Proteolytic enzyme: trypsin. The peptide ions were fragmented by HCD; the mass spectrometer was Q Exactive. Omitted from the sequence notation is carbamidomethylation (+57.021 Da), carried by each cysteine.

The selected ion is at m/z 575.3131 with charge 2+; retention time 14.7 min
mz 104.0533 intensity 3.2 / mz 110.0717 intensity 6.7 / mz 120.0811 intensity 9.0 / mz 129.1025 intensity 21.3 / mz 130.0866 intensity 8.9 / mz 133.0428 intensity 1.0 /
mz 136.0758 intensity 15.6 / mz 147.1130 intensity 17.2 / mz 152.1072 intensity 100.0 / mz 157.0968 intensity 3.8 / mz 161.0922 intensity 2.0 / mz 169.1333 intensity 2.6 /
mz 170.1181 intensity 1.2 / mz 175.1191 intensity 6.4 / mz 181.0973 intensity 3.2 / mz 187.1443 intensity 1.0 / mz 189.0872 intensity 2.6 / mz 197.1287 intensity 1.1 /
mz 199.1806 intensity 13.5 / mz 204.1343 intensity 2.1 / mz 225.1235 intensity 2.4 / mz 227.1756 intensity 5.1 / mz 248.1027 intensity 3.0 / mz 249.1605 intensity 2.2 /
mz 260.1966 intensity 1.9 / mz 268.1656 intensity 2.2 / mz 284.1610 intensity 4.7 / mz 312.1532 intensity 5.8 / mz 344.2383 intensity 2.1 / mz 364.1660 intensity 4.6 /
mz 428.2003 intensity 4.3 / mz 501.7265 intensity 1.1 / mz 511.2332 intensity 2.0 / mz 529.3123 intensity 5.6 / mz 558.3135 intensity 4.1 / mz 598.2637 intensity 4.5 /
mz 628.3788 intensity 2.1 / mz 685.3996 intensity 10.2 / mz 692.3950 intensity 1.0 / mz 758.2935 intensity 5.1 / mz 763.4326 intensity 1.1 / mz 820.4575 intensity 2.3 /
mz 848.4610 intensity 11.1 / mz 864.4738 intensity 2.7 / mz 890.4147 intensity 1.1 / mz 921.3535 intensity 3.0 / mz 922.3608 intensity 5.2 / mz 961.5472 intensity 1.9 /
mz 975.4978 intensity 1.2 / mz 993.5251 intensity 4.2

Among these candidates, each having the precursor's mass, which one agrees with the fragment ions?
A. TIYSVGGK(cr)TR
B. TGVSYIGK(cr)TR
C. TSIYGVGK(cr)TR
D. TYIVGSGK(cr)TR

Candidate C. Match counts for b and y ions: 4 for A, 3 for B, 7 for C and 3 for D.

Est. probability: 0.90
Assigned peaks: 175.1191 [y1 +R], 529.3123 [y4 +GK(cr)T], 628.3788 [y5 +V], 685.3996 [y6 +G], 848.4610 [y7 +Y], 961.5472 [y8 +I], 189.0872 [b2 +TS], 284.1610 [b3-H2O], 161.0922 [a2], 136.0758 [immonium Y]